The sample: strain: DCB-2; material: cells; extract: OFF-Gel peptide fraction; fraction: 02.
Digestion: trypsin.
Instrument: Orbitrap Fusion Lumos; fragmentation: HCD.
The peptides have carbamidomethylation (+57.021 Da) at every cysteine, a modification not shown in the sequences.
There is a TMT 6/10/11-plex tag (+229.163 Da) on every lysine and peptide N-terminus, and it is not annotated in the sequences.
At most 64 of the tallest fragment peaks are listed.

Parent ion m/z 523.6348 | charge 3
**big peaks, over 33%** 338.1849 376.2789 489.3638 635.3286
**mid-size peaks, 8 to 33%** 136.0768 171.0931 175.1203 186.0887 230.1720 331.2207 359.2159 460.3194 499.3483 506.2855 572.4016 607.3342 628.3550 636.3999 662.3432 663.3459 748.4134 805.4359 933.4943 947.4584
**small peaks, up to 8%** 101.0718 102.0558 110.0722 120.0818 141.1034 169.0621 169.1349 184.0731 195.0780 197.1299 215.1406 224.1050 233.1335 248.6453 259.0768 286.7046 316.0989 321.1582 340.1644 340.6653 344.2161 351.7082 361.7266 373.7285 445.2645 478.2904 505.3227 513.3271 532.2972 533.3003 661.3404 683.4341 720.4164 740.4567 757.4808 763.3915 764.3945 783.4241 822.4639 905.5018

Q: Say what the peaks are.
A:
- y1+, 376.28
- y2+, 489.36
- y3+, 636.40
- b1+, 359.22
- b2+, 506.29
- b3+, 635.33
- b4+, 748.41
- b5+, 805.44
- b6+, 933.49
- y3-CH4SO+, 572.40
- y5-CH4SO+, 757.48
- a1+, 331.22
- a2+, 478.29
- a3+, 607.33
- a4+, 720.42
- a6+, 905.50
- int GQ, 186.09
- imm Q, 101.07
- imm E, 102.06
- imm F, 120.08
- intact tag, 230.17

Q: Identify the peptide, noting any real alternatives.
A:
- EFEIGQM[Oxidation]IK: 99%

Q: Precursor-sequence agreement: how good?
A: The calculated m/z is 523.6301, so the error is +8.9 ppm.

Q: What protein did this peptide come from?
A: D-alanine--D-alanyl carrier protein ligase (dltA, B8FZF0), residues 458 to 466.

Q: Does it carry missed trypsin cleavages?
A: Missed cleavages: none.